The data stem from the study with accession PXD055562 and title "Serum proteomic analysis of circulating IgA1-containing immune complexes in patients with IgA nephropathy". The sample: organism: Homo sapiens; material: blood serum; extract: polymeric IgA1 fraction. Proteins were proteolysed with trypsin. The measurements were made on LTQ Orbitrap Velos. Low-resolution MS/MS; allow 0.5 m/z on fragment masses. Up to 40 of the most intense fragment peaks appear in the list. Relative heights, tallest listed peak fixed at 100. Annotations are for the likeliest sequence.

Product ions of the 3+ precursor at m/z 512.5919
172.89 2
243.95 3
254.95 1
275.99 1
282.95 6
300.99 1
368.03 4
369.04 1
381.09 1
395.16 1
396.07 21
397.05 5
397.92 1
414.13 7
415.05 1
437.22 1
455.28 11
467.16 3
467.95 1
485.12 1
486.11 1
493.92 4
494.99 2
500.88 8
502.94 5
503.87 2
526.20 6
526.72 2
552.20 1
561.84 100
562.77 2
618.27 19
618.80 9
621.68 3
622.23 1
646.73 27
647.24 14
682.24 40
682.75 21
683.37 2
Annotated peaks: y8 2+ 526.20, y9 2+ +A 561.84, y10 2+ +L 618.27, y11 2+ +G 646.73, y12 2+ +A 682.24, y12 3+ 455.28, b2 +GD 172.89, b3 +A 243.95, b5 +GL 414.13, b4-H2O 282.95, b5-H2O 396.07, b6-H2O 467.16, b12-H2O 2+ 621.68, b5-H2O isotope 397.05, b5 isotope 415.05
Proposed sequence: GDAGLAEEIKFEEK
Chance of being right: 99%
Competing matches: none found
Modifications: none
Formula: C67H106N16O25
Precursor error: +1.5 ppm
Order not shown by the fragments: G1-D2, E7-K14